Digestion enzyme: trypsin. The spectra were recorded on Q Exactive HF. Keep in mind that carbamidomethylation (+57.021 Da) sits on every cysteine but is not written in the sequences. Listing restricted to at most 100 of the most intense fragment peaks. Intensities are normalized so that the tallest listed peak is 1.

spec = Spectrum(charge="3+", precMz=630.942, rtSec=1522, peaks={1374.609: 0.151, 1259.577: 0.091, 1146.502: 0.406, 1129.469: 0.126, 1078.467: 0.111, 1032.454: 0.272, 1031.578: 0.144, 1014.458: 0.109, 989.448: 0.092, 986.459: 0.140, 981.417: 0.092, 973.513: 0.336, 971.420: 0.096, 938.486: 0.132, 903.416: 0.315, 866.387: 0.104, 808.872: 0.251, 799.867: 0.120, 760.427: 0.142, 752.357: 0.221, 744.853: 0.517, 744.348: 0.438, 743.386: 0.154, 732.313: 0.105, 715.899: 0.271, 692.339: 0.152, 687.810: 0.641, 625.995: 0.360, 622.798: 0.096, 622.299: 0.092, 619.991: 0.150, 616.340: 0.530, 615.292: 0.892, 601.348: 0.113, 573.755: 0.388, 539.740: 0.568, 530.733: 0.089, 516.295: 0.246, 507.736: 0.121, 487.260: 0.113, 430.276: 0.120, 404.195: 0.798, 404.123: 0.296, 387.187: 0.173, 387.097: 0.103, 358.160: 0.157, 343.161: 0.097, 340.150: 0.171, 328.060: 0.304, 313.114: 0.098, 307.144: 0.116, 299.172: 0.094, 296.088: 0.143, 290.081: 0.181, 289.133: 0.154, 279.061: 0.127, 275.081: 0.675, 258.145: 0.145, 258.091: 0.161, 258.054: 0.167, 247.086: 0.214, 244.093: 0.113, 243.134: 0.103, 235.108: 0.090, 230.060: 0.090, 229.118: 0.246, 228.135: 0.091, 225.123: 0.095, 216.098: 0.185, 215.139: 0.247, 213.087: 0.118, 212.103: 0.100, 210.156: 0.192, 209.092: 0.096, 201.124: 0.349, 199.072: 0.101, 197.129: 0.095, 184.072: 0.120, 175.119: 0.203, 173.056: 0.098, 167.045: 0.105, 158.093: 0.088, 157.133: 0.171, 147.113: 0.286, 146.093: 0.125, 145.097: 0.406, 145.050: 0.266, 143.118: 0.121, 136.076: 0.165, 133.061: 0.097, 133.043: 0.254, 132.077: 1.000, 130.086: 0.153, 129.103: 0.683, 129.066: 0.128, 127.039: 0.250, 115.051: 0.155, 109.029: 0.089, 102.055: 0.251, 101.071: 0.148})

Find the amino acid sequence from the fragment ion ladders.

Precursor m/z = 630.942, charge = 3+, neutral mass = 1889.804 Da.

Here is the y series, read from the C-terminus and starting from water plus a proton (19.018):
y1 147.113: +128.095 = K
y2 307.144: +160.031 = C(+57.02)
y3 404.195: +97.051 = P
y5 615.292: +211.097 = tentatively N + P, order unknown
y6 743.386: +128.094 = K
y7 903.416: +160.030 = C(+57.02)
y8 1032.454: +129.038 = E
y9 1146.502: +114.048 = N
y10 1259.577: +113.075 = L/I
y11 1374.609: +115.032 = D
From the last y ion up to MH+: 516.20 = a gap of unknown composition

Reading the b ions from the N-terminus, with a proton (1.007) as the start:
b2 275.081: +274.074 = tentatively C(+57.02) + N, order unknown
b3 404.123: +129.042 = E

b 404.123 plus y 1374.609 differs from the neutral mass plus two protons by 113.09 = L/I

From these steps alone: (274.074 Da)ELDLNECK(211.097 Da)PCK. L is written for L/I.

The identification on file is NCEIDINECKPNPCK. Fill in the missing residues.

- NC[+57.0215]: calculated 274.074, observed 274.074
- PN: calculated 211.096, observed 211.097
The whole peptide comes to 1889.807 Da, against 1889.804 measured.

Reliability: 0.99
Peak assignments: 147.113: y1, 307.144: y2, 404.195: y3, 615.292: y5, 743.386: y6, 903.416: y7, 1032.454: y8, 1146.502: y9, 573.755: y9^2+, 1259.577: y10, 1374.609: y11, 687.810: y11^2+, 744.348: y12^2+, 808.872: y13^2+, 275.081: b2, 404.123: b3, 129.103: y1-H2O, 130.086: y1-NH3, 289.133: y2-H2O, 1014.458: y8-H2O, 1129.469: y9-NH3, 799.867: y13-H2O^2+, 258.054: b2-NH3, 387.097: b3-NH3, 247.086: a2, 340.150: int(EID-H2O), 343.161: int(DIN), 358.160: int(EID), 102.055: imm E, 133.043: imm C(cam), 744.853: y12^2+ isotope